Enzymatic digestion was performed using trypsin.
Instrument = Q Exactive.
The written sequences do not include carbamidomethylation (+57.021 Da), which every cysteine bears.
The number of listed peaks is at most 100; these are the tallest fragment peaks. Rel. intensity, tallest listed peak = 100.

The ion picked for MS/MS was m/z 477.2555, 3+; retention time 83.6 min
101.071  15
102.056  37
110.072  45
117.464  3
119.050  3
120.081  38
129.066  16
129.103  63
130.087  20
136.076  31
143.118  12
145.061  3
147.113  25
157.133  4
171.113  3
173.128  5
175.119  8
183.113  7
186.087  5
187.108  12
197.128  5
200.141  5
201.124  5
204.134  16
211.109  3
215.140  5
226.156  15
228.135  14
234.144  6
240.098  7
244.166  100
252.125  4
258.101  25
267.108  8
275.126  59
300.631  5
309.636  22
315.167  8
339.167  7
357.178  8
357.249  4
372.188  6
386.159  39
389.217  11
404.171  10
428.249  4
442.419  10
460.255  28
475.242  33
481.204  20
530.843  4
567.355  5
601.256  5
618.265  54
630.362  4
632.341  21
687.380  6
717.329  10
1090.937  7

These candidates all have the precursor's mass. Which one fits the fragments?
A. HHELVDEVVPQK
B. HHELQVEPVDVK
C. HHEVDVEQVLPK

It is C, HHEVDVEQVLPK.

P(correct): 0.99
Identified fragments: immonium Q (101.071), immonium E (102.056), immonium H (110.072), y1-H2O (129.103), y1-NH3 (130.087), y1 (147.113), int QV-CO (200.141), y2-H2O (226.156), int QV (228.135), y2 (244.166), b4++ (252.125), int HE (267.108), b2 (275.126), b5-H2O++ (300.631), b5++ (309.636), int VEQ-H2O (339.167), int VEQ (357.178), y3 (357.249), b3-H2O (386.159), b3 (404.171), int HEVD (481.204), y5-NH3 (567.355), b5 (618.265), b6 (717.329)
Probably mixed in: KGEIFGIGGLAGQGK, 3+, precursor 477.94. Ions: y2 (204.134), b3 (315.167), y4 (389.217), b4 (428.249), y5 (460.255), y7 (630.362), b6 (632.341), y8 (687.380)